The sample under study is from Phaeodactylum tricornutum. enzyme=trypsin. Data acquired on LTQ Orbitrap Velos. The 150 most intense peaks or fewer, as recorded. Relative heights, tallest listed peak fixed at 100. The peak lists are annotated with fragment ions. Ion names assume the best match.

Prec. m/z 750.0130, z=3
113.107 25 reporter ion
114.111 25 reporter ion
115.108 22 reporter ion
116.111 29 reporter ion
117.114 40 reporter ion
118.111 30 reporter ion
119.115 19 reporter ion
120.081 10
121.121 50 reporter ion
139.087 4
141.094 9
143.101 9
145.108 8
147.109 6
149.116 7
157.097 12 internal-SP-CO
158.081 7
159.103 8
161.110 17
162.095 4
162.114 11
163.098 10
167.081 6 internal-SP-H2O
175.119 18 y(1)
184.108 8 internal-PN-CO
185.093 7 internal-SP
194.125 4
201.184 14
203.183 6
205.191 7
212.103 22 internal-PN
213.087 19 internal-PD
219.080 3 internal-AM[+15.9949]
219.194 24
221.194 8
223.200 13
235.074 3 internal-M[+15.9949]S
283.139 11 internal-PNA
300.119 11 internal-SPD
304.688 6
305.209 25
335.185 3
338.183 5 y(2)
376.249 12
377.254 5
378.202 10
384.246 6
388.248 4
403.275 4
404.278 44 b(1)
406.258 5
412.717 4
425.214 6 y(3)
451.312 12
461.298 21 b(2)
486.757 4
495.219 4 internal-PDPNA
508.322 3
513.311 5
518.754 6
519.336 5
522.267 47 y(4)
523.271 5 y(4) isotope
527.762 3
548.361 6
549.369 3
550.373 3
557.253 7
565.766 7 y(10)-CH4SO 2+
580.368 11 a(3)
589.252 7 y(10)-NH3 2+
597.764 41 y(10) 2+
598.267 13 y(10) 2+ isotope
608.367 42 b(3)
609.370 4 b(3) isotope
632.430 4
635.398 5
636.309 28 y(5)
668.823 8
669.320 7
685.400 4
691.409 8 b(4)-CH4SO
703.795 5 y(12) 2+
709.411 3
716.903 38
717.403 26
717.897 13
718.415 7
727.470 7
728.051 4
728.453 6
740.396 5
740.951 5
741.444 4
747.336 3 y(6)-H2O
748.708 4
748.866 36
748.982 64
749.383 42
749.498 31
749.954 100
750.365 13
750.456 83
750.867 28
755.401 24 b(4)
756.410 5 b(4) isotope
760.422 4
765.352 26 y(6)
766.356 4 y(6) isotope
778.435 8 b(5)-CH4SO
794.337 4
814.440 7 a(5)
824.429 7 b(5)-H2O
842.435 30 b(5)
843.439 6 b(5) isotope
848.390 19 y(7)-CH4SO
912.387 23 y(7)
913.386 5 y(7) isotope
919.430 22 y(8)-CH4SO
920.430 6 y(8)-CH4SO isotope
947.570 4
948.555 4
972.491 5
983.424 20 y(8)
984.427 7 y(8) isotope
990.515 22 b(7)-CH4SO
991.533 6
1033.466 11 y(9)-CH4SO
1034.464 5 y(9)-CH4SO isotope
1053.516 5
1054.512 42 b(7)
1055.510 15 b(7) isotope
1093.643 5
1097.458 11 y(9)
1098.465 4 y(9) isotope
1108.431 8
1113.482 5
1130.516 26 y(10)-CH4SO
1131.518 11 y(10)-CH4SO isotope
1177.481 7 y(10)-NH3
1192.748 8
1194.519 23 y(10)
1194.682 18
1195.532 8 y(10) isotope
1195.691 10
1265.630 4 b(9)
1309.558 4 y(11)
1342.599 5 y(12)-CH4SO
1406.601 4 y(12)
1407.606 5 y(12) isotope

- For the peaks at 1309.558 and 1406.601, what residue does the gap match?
  The spacing comes out at 97.043. That corresponds to proline (P), residue mass 97.053.

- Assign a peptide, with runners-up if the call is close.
  - [+304.2054]-VGFM[+15.9949]SPDPNAM[+15.9949]ENPSYR (confidence 99%)